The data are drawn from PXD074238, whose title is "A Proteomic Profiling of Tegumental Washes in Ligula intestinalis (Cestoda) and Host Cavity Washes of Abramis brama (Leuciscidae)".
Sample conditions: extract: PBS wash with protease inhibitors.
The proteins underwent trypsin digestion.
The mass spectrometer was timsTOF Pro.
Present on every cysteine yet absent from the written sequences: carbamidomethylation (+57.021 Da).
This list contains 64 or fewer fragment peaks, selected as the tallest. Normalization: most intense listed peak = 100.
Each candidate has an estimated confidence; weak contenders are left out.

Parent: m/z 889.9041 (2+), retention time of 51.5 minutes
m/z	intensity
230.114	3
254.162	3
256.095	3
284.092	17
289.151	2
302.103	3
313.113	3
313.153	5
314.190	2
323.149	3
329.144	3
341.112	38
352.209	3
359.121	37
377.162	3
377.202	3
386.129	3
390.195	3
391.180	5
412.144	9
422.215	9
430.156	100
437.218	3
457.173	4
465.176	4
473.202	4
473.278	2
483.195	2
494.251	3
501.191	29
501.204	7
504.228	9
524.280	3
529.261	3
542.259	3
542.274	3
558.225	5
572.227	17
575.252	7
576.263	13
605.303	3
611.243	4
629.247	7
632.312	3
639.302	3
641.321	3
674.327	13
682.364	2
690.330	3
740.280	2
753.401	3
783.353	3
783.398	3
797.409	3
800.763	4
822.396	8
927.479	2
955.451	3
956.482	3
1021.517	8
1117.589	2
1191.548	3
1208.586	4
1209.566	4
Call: (fo)-GDTGAAAGESLFVANHAY
Confidence: highly likely, 90%
PTMs: formylation on the N-terminus | Bond coverage: 10 of 17 | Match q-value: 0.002
Peaks accounted for:
  230.114 TGA internal
  284.092 b3-H2O
  302.103 b3
  323.149 ANH internal
  329.144 AAGE internal
  341.112 b4-H2O
  359.121 b4
  412.144 b5-H2O
  422.215 VANH internal
  430.156 b5
  473.202 a6
  501.191 b6
  504.228 y4
  558.225 y5-NH3
  572.227 b7
  575.252 y5
  611.243 b8-H2O
  629.247 b8
  674.327 y6
  740.280 b9-H2O
  1021.517 y9